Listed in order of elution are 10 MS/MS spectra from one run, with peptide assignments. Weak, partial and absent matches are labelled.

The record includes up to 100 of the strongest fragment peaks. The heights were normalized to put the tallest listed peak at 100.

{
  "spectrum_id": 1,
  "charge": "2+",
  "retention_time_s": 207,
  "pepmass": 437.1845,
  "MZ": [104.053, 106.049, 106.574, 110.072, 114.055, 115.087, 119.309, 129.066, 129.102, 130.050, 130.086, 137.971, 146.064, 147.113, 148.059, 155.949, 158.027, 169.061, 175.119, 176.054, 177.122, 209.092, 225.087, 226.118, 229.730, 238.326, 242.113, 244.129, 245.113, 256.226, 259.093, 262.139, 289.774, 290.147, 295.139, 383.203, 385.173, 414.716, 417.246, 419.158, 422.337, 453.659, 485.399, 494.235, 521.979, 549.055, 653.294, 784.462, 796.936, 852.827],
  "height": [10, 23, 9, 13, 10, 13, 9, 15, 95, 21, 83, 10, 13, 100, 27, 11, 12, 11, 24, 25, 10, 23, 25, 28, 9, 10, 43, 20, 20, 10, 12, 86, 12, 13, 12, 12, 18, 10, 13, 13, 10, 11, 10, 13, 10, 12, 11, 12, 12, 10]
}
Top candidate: no confident match

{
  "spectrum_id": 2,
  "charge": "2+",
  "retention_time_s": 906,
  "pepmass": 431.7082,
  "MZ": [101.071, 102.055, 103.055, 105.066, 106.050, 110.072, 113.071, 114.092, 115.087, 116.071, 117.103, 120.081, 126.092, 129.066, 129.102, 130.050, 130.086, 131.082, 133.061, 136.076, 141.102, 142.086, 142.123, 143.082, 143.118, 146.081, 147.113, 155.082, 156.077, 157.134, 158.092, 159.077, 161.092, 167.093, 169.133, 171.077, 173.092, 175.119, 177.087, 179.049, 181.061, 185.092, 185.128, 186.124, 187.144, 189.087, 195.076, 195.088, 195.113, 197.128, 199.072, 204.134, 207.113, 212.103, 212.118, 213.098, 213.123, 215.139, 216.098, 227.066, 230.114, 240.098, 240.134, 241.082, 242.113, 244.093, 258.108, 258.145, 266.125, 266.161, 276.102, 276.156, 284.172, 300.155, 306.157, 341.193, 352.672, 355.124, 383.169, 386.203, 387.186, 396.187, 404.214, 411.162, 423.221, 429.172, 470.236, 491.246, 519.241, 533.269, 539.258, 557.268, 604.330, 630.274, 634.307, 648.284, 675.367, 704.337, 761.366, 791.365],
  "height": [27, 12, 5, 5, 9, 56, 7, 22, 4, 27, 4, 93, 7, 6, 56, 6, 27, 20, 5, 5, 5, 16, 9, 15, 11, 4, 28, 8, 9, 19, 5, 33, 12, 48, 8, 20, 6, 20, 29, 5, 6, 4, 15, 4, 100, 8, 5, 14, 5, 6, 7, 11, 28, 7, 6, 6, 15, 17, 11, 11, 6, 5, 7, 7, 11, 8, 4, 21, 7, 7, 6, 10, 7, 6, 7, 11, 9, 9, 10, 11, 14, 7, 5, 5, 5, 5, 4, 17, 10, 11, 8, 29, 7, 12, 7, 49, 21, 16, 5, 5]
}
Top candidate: TLEDQEK
Confidence: 90%
Modifications: none | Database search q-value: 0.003 | Order taken from the database: none
Peak labels: immonium Q at 101.071; immonium E at 102.055; y1-H2O at 129.102; y1-NH3 at 130.086; y1 at 147.113; a2 at 187.144; b2-H2O at 197.128; b2 at 215.139; y2-H2O at 258.145; y2 at 276.156; y3-H2O at 386.203; y3-NH3 at 387.186; y3 at 404.214; y4 at 519.241; y5-H2O at 630.274; y5 at 648.284; y6 at 761.366

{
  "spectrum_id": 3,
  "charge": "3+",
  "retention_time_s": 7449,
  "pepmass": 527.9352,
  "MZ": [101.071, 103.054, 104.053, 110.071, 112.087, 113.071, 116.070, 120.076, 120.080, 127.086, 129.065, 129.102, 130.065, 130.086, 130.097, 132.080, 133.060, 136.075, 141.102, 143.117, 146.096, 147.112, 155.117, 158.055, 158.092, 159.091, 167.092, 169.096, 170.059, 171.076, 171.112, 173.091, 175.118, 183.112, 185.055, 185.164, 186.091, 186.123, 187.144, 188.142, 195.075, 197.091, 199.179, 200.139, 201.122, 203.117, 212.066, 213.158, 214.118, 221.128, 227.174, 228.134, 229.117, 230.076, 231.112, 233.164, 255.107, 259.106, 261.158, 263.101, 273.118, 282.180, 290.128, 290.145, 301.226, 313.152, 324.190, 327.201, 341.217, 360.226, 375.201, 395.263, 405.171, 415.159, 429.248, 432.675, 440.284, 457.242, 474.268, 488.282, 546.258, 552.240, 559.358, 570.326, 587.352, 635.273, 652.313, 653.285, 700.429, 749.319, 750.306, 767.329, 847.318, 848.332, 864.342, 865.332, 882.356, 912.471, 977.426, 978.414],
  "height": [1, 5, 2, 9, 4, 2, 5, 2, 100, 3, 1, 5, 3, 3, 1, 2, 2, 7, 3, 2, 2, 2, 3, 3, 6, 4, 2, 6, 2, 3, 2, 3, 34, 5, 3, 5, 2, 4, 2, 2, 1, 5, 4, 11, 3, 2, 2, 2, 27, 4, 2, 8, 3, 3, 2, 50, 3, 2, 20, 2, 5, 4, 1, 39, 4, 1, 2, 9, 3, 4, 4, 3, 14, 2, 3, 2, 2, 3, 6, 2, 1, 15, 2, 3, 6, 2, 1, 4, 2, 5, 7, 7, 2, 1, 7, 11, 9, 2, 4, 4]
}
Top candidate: FIVNLLDNTFDDR
Confidence: 99%
Modifications: none | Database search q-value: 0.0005 | Order taken from the database: F1-I2
Peak labels: immonium R-NH3 at 112.087; immonium F at 120.080; y1-NH3 at 158.092; y1 at 175.118; int(IV-CO) at 185.164; int(VN-CO) at 186.123; int(LL-CO) at 199.179; int(NL-CO) at 200.139; int(LD-CO) at 201.122; int(IV) at 213.158; int(VN) at 214.118; int(LL) at 227.174; int(NL) at 228.134; int(LD) at 229.117; int(DN) at 230.076; a2 at 233.164; b2 at 261.158; int(FD) at 263.101; y2-NH3 at 273.118; y2 at 290.145; int(IVN) at 327.201; int(NLL) at 341.217; b3 at 360.226; y3 at 405.171; y7-H2O++ at 432.675; int(IVNL) at 440.284; b4-NH3 at 457.242; b4 at 474.268; y4 at 552.240; a5 at 559.358; b5-NH3 at 570.326; b5 at 587.352; y5-H2O at 635.273; y11-H2O++ at 652.313; y5 at 653.285; b6 at 700.429; y6-H2O at 749.319; y6-NH3 at 750.306; y6 at 767.329; y7-H2O at 864.342; y7-NH3 at 865.332; y7 at 882.356; b8-NH3 at 912.471; y8-H2O at 977.426; y8-NH3 at 978.414

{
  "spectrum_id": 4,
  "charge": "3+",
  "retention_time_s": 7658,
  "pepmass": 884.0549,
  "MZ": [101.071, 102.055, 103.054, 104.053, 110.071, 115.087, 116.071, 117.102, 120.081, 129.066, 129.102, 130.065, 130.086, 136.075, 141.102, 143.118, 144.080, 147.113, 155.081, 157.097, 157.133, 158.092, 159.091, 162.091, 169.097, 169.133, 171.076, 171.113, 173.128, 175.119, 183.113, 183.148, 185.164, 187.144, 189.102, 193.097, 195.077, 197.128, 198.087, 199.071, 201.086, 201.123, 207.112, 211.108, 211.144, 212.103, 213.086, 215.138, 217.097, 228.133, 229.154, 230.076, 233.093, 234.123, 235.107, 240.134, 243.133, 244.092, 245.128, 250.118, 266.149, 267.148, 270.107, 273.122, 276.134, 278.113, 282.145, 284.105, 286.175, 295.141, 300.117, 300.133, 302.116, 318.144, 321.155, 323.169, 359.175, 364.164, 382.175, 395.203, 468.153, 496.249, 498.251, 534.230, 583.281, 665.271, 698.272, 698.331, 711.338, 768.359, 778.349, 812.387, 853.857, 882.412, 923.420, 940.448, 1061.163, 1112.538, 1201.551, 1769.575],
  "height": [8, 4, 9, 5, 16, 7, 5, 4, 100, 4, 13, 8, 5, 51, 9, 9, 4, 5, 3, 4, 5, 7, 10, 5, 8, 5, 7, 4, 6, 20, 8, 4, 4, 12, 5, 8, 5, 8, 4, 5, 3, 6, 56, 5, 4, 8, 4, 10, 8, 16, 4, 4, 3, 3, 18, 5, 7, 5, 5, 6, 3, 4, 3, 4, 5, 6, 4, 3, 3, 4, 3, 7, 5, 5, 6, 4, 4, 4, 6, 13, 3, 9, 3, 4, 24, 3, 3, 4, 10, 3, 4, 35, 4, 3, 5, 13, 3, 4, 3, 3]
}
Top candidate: SFFSTMLNYNEDNFQTQSTGYR
Confidence: 90%
Modifications: none | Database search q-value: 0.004 | Order taken from the database: S1-F2, S4-D12, N13-F14, G20-Y21
Peak labels: immonium Q at 101.071; immonium E at 102.055; immonium M at 104.053; immonium F at 120.081; immonium Y at 136.075; y1-NH3 at 158.092; y1 at 175.119; a2 at 207.112; b2-H2O at 217.097; int(LN) at 228.133; int(DN) at 230.076; int(TM) at 233.093; b2 at 235.107; int(NE) at 244.092; int(NY-CO) at 250.118; int(FF-CO) at 267.148; int(FQ) at 276.134; int(NY) at 278.113; int(FF) at 295.141; y2-NH3 at 321.155; int(MLN) at 359.175; b3-H2O at 364.164; b3 at 382.175; y3 at 395.203; y4 at 496.249; y5 at 583.281; y6 at 711.338; y7 at 812.387; y8-NH3 at 923.420; y8 at 940.448; y10 at 1201.551

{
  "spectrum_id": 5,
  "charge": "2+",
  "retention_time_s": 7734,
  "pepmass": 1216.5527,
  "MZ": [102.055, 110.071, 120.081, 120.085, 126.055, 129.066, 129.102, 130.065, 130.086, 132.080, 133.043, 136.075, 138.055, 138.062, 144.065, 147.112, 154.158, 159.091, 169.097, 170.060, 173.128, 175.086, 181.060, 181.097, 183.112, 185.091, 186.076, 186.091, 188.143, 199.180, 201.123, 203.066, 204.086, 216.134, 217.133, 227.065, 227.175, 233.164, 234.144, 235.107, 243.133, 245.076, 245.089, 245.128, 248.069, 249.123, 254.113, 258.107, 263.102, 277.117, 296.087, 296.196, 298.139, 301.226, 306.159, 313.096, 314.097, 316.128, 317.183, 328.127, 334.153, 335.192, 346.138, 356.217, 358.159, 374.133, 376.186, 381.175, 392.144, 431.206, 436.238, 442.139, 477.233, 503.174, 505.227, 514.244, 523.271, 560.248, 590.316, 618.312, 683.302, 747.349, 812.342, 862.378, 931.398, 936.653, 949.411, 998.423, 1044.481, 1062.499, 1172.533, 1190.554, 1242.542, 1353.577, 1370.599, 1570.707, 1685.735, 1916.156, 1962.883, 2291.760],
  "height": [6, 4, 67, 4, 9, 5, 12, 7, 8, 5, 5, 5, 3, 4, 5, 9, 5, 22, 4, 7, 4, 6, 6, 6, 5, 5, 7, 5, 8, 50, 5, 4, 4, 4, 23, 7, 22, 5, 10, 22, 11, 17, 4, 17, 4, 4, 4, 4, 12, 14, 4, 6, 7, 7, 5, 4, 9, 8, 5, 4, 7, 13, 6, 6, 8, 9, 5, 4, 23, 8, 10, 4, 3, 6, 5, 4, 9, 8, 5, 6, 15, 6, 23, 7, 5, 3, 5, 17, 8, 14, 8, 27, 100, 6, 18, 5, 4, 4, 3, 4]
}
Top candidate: LLEDFEDSLQPFWEC(+57.02)STTSK
Confidence: 99%
Modifications: carbamidomethylation on C15 | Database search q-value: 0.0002 | Order taken from the database: D4-F5, P11-F12
Peak labels: immonium E at 102.055; immonium F at 120.081; y1-H2O at 129.102; y1-NH3 at 130.086; immonium C(cam) at 133.043; y1 at 147.112; immonium W at 159.091; int(SL-CO) at 173.128; int(SL-H2O) at 183.112; a2 at 199.180; int(SL) at 201.123; int(DS) at 203.066; y2-H2O at 216.134; int(PF-CO) at 217.133; int(ED-H2O) at 227.065; b2 at 227.175; y2 at 234.144; int(DF-CO) at 235.107; int(LE) at 243.133; int(ED) at 245.076; int(PF) at 245.128; int(C(+57.02)S) at 248.069; int(FE-CO) at 249.123; int(DF) at 263.102; int(FE) at 277.117; int(FW-CO) at 306.159; int(WE) at 316.128; y3-H2O at 317.183; int(FW) at 334.153; y3 at 335.192; b3 at 356.217; int(LED) at 358.159; int(EDF-H2O) at 374.133; int(EDF) at 392.144; int(PFW) at 431.206; y4 at 436.238; int(LEDF) at 505.227; y5 at 523.271; int(PFWE) at 560.248; a5 at 590.316; b5 at 618.312; y6 at 683.302; b6 at 747.349; y7 at 812.342; b7 at 862.378; b8-H2O at 931.398; b8 at 949.411; y8 at 998.423; b9-H2O at 1044.481; b9 at 1062.499; b10-H2O at 1172.533; b10 at 1190.554; y10 at 1242.542; y11-NH3 at 1353.577; y11 at 1370.599; y13 at 1570.707; y14 at 1685.735

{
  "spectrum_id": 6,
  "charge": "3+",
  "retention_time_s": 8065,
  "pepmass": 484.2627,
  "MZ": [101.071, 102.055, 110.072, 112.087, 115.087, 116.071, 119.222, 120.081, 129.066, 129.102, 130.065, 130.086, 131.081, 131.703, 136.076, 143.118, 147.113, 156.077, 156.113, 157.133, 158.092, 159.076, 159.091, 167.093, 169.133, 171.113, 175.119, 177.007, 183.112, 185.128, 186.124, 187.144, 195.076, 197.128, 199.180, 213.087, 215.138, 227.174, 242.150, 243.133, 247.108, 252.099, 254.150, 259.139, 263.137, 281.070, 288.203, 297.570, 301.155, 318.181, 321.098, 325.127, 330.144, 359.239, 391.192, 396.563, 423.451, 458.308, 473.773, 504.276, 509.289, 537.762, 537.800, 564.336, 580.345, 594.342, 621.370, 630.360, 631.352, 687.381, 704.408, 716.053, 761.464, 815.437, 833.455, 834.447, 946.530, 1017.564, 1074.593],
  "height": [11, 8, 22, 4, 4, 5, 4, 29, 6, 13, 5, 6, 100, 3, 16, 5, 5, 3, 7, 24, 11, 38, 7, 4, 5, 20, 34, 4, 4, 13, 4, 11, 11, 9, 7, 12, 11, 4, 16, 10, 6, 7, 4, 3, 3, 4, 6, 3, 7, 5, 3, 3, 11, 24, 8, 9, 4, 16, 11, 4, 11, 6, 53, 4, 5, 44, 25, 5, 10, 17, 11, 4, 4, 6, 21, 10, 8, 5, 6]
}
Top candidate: unassigned

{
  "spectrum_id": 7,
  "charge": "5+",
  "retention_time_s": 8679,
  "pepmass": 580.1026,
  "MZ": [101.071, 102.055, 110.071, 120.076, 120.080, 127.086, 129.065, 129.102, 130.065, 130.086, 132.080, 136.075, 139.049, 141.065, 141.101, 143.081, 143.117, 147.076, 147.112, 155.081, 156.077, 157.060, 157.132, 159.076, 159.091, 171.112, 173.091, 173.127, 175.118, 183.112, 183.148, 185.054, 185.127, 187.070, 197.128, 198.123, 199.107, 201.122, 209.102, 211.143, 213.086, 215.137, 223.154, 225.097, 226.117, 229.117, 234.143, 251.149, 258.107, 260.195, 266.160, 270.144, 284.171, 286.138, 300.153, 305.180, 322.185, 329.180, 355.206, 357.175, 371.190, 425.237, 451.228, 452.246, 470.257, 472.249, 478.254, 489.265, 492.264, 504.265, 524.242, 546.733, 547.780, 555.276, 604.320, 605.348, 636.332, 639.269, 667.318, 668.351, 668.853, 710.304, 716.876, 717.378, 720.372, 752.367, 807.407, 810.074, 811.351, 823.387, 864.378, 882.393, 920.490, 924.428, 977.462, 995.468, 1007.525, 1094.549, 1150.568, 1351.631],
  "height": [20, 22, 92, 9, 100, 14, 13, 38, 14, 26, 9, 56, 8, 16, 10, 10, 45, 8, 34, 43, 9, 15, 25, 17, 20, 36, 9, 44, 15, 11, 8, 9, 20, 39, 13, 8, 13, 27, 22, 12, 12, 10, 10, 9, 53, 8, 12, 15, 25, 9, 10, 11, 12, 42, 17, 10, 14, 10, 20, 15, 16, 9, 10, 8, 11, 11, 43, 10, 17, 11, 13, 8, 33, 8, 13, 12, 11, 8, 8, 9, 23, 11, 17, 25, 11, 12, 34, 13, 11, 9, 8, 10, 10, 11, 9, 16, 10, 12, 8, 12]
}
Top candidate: unidentified

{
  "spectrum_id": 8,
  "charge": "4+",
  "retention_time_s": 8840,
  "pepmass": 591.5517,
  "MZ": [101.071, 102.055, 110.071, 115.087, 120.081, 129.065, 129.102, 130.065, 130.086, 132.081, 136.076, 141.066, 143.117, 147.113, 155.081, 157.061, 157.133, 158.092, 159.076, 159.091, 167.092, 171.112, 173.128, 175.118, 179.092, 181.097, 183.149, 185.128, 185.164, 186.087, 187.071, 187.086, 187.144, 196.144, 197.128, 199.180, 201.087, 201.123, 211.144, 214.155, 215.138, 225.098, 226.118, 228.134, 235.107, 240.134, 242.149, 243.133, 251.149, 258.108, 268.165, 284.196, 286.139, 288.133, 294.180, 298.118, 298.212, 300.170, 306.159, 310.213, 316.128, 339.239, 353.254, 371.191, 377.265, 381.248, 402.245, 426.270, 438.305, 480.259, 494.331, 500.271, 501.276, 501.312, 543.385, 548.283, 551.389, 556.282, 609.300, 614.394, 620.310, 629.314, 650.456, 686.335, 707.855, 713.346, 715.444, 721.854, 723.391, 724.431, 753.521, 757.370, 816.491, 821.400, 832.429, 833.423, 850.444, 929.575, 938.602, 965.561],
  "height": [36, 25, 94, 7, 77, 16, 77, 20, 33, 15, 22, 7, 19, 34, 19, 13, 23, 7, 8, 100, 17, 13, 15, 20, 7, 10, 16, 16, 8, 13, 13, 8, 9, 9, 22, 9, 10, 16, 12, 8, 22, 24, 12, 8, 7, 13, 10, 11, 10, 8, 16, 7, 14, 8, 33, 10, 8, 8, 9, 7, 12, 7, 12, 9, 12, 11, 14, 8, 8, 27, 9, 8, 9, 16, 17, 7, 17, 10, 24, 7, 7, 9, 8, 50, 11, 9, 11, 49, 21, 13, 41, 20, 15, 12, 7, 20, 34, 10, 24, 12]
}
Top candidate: KEEIWLSHSFNAAQIEWFK
Confidence: 99%
Modifications: none | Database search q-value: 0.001 | Order taken from the database: K1-I4, W5-F10
Peak labels: immonium Q at 101.071; immonium E at 102.055; immonium H at 110.071; immonium F at 120.081; y1-H2O at 129.102; y1-NH3 at 130.086; y1 at 147.113; immonium W at 159.091; b2-H2O at 240.134; y2 at 294.180; int(QIE) at 371.191; y3 at 480.259; b4 at 500.271; y4 at 609.300; b10-H2O++ at 620.310; b10++ at 629.314; b11++ at 686.335; b12-NH3++ at 713.346; b12++ at 721.854; b13++ at 757.370; b14++ at 821.400; y6-H2O at 832.429; y6-NH3 at 833.423; y6 at 850.444
Apparently also in the isolation window: IALLGAAGGIGQPLGLLLK, 3+, precursor 592.38. Ions: b2 at 185.128; b3 at 298.212; y5 at 543.385; b9 at 724.431; y7 at 753.521; y9 at 938.602

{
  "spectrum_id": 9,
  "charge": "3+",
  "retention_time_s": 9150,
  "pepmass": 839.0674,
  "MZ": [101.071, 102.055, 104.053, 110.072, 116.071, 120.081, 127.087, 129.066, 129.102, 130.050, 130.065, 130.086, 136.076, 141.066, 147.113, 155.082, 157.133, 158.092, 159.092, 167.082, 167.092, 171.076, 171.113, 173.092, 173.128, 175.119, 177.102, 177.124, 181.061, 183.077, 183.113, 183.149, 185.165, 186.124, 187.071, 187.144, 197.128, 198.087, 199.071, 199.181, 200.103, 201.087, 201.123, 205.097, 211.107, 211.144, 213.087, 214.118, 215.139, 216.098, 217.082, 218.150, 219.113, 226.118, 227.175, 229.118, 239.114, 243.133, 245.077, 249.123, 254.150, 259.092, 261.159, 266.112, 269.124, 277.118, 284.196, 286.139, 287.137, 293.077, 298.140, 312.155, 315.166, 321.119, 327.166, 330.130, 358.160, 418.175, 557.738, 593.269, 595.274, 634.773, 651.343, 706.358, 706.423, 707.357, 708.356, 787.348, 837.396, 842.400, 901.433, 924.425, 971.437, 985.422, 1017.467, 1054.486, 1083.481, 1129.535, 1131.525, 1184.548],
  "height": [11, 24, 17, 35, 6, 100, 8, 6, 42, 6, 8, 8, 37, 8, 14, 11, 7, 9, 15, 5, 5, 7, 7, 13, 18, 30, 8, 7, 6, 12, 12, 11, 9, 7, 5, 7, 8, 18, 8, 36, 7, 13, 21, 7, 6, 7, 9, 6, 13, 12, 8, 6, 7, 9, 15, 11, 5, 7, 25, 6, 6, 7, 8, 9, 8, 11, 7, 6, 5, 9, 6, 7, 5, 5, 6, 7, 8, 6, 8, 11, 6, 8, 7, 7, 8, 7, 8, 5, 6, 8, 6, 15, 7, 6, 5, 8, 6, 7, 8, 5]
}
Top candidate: ERDQLAEEVNSLETSYSELFR
Confidence: 45%
Peak labels: immonium Q at 101.071; a1 at 102.055; immonium F at 120.081; immonium Y at 136.076; y1-NH3 at 158.092; y1 at 175.119; b2-NH3 at 269.124; int(NSL) at 315.166; int(AEE) at 330.130; int(EEV) at 358.160; y5 at 651.343; y14++ at 837.396; b7 at 842.400; y7 at 901.433; b16-NH3++ at 924.425; b8 at 971.437; y9 at 1131.525; b10 at 1184.548

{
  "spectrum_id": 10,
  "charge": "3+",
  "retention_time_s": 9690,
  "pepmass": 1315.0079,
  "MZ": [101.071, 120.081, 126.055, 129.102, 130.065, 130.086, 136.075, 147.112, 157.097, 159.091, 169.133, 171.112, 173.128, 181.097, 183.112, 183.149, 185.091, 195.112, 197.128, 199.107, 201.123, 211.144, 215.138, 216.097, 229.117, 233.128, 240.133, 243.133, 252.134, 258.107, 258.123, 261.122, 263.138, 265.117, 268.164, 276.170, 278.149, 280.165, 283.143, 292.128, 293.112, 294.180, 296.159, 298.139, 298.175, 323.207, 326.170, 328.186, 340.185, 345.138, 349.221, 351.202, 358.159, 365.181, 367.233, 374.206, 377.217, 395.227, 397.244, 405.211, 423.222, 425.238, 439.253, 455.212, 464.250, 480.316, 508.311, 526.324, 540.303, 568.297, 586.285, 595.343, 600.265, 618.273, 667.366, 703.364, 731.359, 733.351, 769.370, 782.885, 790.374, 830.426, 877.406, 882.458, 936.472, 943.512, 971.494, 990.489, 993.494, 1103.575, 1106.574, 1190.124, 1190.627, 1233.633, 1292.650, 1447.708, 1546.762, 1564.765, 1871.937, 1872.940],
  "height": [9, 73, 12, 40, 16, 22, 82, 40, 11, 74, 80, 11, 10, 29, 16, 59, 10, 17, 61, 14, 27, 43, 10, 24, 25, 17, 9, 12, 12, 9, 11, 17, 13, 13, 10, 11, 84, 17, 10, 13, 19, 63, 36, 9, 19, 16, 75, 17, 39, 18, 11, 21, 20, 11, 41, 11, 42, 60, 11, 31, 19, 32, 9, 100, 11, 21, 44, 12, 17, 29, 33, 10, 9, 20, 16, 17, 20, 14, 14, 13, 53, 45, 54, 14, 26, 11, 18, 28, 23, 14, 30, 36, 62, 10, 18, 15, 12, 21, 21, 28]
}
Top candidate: YPIEDIVYLWANSPPTVIPVEVSQELLSGFYEFK
Confidence: 99%
Modifications: none | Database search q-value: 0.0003 | Order taken from the database: Y1-P2, E4-D5, A11-N12, P14-I18, P19-E21, S23-E25
Peak labels: immonium Q at 101.071; immonium F at 120.081; y1-H2O at 129.102; y1-NH3 at 130.086; immonium Y at 136.075; y1 at 147.112; immonium W at 159.091; a2 at 233.128; b2 at 261.122; y2-H2O at 276.170; int(PPT-H2O) at 278.149; int(PTV-H2O) at 280.165; int(SGF) at 292.128; y2 at 294.180; int(PPT) at 296.159; int(PTV) at 298.175; int(PVE) at 326.170; int(DIV) at 328.186; int(PIE) at 340.185; int(SQE) at 345.138; int(IED) at 358.159; b3 at 374.206; int(PPTV) at 395.227; y3-H2O at 405.211; y3 at 423.222; int(PVEV) at 425.238; int(IPVE) at 439.253; int(PIED) at 455.212; int(PPTVI) at 508.311; int(PIEDI) at 568.297; y4 at 586.285; b5-H2O at 600.265; b5 at 618.273; int(PIEDIV) at 667.366; a6 at 703.364; b6 at 731.359; y5 at 733.351; y6 at 790.374; b7 at 830.426; y7 at 877.406; y16++ at 936.472; y8 at 990.489; b8 at 993.494; y9 at 1103.575; b9 at 1106.574; y21++ at 1190.124; y21++ M+1 at 1190.627; y22++ at 1233.633; b10 at 1292.650; y12 at 1447.708; y13 at 1546.762; b13 at 1564.765; y16 at 1871.937; y16 M+1 at 1872.940

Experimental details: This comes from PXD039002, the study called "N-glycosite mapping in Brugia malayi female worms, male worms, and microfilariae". Organism: Brugia malayi. Recorded for this sample: material: microfilariae; time: microfilariae; treatment: PNGase F deglycosylation in 18O water; extract: total tryptic peptides (no enrichment). Digestion of the proteins employed trypsin. Peptides were fragmented with HCD and the spectra were recorded on Q Exactive.